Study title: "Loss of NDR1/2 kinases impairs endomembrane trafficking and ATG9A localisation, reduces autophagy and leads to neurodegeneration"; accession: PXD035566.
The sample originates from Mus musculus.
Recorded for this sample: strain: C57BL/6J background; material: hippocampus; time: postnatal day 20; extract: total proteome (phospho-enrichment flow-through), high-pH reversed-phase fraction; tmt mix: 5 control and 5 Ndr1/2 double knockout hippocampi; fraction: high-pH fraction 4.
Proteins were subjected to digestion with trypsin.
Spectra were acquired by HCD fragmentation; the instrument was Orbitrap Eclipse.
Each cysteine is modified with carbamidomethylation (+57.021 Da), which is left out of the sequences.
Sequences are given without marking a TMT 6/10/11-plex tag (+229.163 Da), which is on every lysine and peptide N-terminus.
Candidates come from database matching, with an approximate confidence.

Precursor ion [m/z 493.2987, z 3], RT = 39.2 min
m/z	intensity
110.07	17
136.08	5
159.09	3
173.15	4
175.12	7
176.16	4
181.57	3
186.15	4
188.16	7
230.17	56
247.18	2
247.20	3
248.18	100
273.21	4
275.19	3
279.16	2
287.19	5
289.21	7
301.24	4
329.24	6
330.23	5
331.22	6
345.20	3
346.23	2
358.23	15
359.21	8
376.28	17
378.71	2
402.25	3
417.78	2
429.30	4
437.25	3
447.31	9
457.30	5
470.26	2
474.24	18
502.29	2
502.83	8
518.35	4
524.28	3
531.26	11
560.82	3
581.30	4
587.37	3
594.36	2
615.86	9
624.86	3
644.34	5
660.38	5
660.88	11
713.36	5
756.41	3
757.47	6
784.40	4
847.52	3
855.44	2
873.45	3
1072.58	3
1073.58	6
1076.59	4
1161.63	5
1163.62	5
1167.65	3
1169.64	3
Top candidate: EDKEAAK
Confidence in the match: fairly confident
Mods: only the fixed ones
Formula: C56[13C]12H115N12[15N]3O20
Backbone bonds with an ion: 5 of 6
Species: Mus musculus
Order not fixed by the main ion series: K3-E4
Peak labels: cleaved tag at 230.17, a(1) at 331.22, b(1) at 359.21, y(1) at 376.28, y(2)-H2O at 429.30, y(2) at 447.31, b(2) at 474.24, y(5)++ at 502.83, y(3) at 518.35